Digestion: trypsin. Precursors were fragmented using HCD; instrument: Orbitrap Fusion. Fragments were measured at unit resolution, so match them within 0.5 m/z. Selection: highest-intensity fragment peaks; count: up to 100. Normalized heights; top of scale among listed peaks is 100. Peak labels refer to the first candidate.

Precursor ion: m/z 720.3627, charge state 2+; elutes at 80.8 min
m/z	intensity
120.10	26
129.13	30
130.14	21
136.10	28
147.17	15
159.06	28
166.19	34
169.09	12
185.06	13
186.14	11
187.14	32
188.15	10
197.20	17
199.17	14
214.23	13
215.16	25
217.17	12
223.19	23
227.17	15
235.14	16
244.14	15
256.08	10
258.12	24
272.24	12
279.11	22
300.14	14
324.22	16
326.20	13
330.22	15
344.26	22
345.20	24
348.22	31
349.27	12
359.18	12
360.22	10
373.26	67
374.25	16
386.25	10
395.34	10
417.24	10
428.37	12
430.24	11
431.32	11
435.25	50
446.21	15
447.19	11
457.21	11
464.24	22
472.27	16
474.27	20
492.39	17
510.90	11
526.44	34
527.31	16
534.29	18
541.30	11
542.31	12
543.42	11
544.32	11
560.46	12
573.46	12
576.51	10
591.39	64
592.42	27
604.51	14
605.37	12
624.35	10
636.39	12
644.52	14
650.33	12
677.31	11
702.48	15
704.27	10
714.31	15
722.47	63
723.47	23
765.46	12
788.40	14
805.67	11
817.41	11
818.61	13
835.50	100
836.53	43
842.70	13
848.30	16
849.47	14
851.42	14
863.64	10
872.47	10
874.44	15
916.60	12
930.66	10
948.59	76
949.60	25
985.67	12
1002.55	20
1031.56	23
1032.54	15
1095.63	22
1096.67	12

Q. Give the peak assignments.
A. 147.17 = y1 +K; 348.22 = y4 +GSG; 435.25 = y5 +S; 534.29 = y6 +V; 591.39 = y7 +G; 722.47 = y8 +M; 835.50 = y9 +L; 948.59 = y10 +I; 1095.63 = y11 +F; 129.13 = b2 +AG; 258.12 = b3 +E; 345.20 = b4 +S; 492.39 = b5 +F; 605.37 = b6 +I; 187.14 = y2-NH3; 330.22 = y4-H2O; 417.24 = y5-H2O; 474.27 = b5-H2O; 464.24 = a5; 120.10 = imm F; 592.42 = y7 isotope; 723.47 = y8 isotope; 836.53 = y9 isotope; 949.60 = y10 isotope; 1096.67 = y11 isotope

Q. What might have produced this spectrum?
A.
#1 AGESFILMGVSGSGK	99%

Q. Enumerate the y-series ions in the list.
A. y1, y4, y5, y6, y7, y8, y9, y10 and y11.

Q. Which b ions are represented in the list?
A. b2, b3, b4, b5 and b6.